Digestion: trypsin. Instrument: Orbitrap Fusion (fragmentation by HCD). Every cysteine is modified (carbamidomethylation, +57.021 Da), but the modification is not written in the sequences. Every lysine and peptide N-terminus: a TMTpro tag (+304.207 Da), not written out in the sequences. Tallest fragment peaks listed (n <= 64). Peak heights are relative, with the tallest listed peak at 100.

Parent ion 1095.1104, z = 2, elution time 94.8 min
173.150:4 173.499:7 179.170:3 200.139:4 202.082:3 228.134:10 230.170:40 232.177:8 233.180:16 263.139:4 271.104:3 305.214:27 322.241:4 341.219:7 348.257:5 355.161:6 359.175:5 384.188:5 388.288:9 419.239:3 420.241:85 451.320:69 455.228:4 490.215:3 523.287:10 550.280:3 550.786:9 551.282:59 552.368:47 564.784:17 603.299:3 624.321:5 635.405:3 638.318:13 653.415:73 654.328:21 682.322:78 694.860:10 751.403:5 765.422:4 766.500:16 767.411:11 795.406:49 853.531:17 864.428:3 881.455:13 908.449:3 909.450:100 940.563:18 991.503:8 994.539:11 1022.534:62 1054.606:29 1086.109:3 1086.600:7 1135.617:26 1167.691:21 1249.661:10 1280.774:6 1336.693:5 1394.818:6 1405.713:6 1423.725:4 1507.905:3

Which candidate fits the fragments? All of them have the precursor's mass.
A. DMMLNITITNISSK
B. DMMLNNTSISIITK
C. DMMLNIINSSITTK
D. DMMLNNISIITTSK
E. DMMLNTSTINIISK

Answer: C (DMMLNIINSSITTK). Compare the matched b and y ions: 11 for A, 10 for B, 21 for C, 11 for D and 9 for E.

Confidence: 99%
Peak labels: internal-LN-CO 200.139 | internal-NS 202.082 | internal-LN 228.134 | tag ion 305.214 | internal-LNI 341.219 | internal-MLN 359.175 | b1 420.241 | y1 451.320 | internal-MMLN 490.215 | a2 523.287 | b2 551.282 | y2 552.368 | y3-H2O 635.405 | y3 653.415 | a3 654.328 | b3 682.322 | y4 766.500 | a4 767.411 | b4 795.406 | y5 853.531 | a5 881.455 | b5 909.450 | y6 940.563 | a6 994.539 | b6 1022.534 | y7 1054.606 | p-H2O++ 1086.109 | p-NH3++ 1086.600 | b7 1135.617 | y8 1167.691 | b8 1249.661 | y9 1280.774 | b9 1336.693 | y10 1394.818 | b10-H2O 1405.713 | b10 1423.725 | y11 1507.905